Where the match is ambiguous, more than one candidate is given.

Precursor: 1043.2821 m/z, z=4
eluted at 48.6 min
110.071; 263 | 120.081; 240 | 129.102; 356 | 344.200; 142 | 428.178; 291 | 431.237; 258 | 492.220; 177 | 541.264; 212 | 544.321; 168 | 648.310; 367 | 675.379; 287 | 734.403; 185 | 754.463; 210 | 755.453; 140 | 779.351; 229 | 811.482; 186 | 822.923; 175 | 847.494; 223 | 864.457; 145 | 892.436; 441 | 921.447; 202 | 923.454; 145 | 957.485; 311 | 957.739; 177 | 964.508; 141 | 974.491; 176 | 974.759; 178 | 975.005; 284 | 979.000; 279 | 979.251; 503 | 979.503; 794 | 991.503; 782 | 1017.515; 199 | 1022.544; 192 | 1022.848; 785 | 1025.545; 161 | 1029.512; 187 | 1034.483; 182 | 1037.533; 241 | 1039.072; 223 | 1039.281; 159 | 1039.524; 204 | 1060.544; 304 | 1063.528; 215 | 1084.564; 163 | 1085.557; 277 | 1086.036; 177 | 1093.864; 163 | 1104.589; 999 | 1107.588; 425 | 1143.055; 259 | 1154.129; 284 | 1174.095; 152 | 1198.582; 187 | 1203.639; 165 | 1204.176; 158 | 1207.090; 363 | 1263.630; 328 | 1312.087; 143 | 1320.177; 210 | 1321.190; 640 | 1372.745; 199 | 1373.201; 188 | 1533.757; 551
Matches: {"AADPHGVMLVIPSDQLIQDQDSFRTLMKAAMDTAAREK": "90%"}
Modifications: none; Molecular formula: C178H293N51O58S3; Theoretical neutral mass: 4169.0708 Da; Matched intensity: 56%; Precursor neutral mass: 4169.099 Da
Peak identities:
110.071; 263 immonium H | 120.081; 240 immonium F | 129.102; 356 y1-H2O | 344.200; 142 int(VML) | 428.178; 291 int(PSDQ) | 431.237; 258 unknown | 492.220; 177 b5 | 541.264; 212 int(PSDQL) | 544.321; 168 unknown | 648.310; 367 b7 | 675.379; 287 y6 | 734.403; 185 unknown | 754.463; 210 unknown | 755.453; 140 unknown | 779.351; 229 b8 | 811.482; 186 unknown | 822.923; 175 b16++ | 847.494; 223 unknown | 864.457; 145 unknown | 892.436; 441 b9 | 921.447; 202 y8 | 923.454; 145 unknown | 957.485; 311 unknown | 957.739; 177 unknown | 964.508; 141 unknown | 974.491; 176 unknown | 974.759; 178 unknown | 975.005; 284 unknown | 979.000; 279 y35++++ | 979.251; 503 y35++++ isotope | 979.503; 794 y35++++ 2nd isotope | 991.503; 782 b10 | 1017.515; 199 unknown | 1022.544; 192 unknown | 1022.848; 785 y27+++ | 1025.545; 161 unknown | 1029.512; 187 unknown | 1034.483; 182 unknown | 1037.533; 241 unknown | 1039.072; 223 unknown | 1039.281; 159 unknown | 1039.524; 204 unknown | 1060.544; 304 y28+++ | 1063.528; 215 y10 | 1084.564; 163 unknown | 1085.557; 277 unknown | 1086.036; 177 unknown | 1093.864; 163 unknown | 1104.589; 999 b11 | 1107.588; 425 unknown | 1143.055; 259 y20++ | 1154.129; 284 unknown | 1174.095; 152 unknown | 1198.582; 187 y21-NH3++ | 1203.639; 165 unknown | 1204.176; 158 unknown | 1207.090; 363 y21++ | 1263.630; 328 y22++ | 1312.087; 143 unknown | 1320.177; 210 y23++ | 1321.190; 640 unknown | 1372.745; 199 unknown | 1373.201; 188 unknown | 1533.757; 551 y27++

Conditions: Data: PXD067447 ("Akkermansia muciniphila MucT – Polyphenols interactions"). The origin of the sample is Akkermansia muciniphila ATCC BAA-835. Experimental condition: strain: MucT (ATCC BAA-835); material: cells; medium: basal medium; treatment: vehicle control; time: 21 h. Digestion of the proteins employed trypsin. Instrument: Orbitrap Exploris 480, HCD.